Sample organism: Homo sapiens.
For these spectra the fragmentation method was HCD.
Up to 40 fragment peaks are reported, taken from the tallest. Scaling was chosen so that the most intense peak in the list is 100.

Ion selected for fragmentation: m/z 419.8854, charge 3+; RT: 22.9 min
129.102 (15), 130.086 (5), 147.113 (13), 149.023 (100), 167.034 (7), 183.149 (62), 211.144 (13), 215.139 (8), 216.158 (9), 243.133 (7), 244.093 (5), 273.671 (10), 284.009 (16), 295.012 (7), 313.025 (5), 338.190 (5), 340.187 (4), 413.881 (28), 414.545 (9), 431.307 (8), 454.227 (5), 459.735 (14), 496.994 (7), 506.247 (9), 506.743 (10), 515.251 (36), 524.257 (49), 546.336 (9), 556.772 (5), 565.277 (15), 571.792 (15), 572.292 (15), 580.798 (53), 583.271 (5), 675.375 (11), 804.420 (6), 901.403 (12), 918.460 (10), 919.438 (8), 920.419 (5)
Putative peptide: PIENEEDRKK (secure)
Theoretical neutral mass: 1256.6361 Da
Share of listed intensity explained: 66%
Cleavages seen: 8 of 9
Protein's organism: Homo sapiens
Measured neutral mass: 1256.634 Da
Fragment matches:
129.102 15 y(1)-H2O
130.086 5 y(1)-NH3
147.113 13 y(1)
149.023 100 unknown
167.034 7 unknown
183.149 62 a(2)
211.144 13 b(2)
215.139 8 int. IE-CO
216.158 9 y(3)++
243.133 7 int. IE
244.093 5 int. EN
273.671 10 y(4)++
284.009 16 unknown
295.012 7 unknown
313.025 5 unknown
338.190 5 y(5)++
340.187 4 b(3)
413.881 28 precursor-H2O+++
414.545 9 unknown
431.307 8 y(3)
454.227 5 b(4)
459.735 14 y(7)++
496.994 7 unknown
506.247 9 unknown
506.743 10 unknown
515.251 36 y(8)-H2O++
524.257 49 y(8)++
546.336 9 y(4)
556.772 5 unknown
565.277 15 unknown
571.792 15 y(9)-H2O++
572.292 15 y(9)-H2O++ isotope
580.798 53 y(9)++
583.271 5 b(5)
675.375 11 y(5)
804.420 6 y(6)
901.403 12 unknown
918.460 10 y(7)
919.438 8 unknown
920.419 5 unknown